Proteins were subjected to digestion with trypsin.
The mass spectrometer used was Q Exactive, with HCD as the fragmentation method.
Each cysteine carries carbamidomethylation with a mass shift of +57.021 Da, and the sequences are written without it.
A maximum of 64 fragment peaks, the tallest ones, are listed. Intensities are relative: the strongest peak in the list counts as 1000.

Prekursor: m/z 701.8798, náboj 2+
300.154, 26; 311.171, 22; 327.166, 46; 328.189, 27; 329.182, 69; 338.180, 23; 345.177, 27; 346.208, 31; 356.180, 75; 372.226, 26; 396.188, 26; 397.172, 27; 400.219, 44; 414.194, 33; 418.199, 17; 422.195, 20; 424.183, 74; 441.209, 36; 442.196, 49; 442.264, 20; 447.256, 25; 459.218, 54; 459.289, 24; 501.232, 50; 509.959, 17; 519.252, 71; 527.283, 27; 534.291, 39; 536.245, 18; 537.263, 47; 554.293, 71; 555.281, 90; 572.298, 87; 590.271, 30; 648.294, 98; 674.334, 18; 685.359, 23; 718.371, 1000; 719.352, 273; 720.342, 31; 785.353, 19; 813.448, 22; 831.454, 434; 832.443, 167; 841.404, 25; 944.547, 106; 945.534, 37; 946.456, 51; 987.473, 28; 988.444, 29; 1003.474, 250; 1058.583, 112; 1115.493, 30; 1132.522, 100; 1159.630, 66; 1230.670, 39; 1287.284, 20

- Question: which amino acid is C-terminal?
  It is lysine (K).

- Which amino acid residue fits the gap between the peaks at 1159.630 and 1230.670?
  The distance between the peaks is 71.040, which fits the residue mass of alanine (A), 71.037.

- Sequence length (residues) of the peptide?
  The peptide has 15 residues.

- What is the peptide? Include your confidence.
  TAATNIIPSSTGAAK
Confidence in the match: high

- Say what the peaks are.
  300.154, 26 n/a; 311.171, 22 n/a; 327.166, 46 b4-H2O; 328.189, 27 n/a; 329.182, 69 y4-NH3; 338.180, 23 n/a; 345.177, 27 b4; 346.208, 31 y4; 356.180, 75 n/a; 372.226, 26 n/a; 396.188, 26 n/a; 397.172, 27 n/a; 400.219, 44 internal ATNI; 414.194, 33 n/a; 418.199, 17 n/a; 422.195, 20 n/a; 424.183, 74 n/a; 441.209, 36 b5-H2O; 442.196, 49 b5-NH3; 442.264, 20 internal TNII; 447.256, 25 y5; 459.218, 54 b5; 459.289, 24 n/a; 501.232, 50 internal PSSTGA; 509.959, 17 n/a; 519.252, 71 n/a; 527.283, 27 n/a; 534.291, 39 y6; 536.245, 18 n/a; 537.263, 47 n/a; 554.293, 71 b6-H2O; 555.281, 90 b6-NH3; 572.298, 87 b6; 590.271, 30 n/a; 648.294, 98 n/a; 674.334, 18 n/a; 685.359, 23 n/a; 718.371, 1000 y8; 719.352, 273 n/a; 720.342, 31 n/a; 785.353, 19 n/a; 813.448, 22 y9-H2O; 831.454, 434 y9; 832.443, 167 n/a; 841.404, 25 n/a; 944.547, 106 y10; 945.534, 37 n/a; 946.456, 51 n/a; 987.473, 28 n/a; 988.444, 29 n/a; 1003.474, 250 n/a; 1058.583, 112 y11; 1115.493, 30 n/a; 1132.522, 100 n/a; 1159.630, 66 y12; 1230.670, 39 y13; 1287.284, 20 n/a

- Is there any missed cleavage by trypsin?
  None were missed.

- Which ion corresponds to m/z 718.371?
  Assignment for m/z 718.371: y8, i.e. the last 8 residues (PSSTGAAK), charge 1+.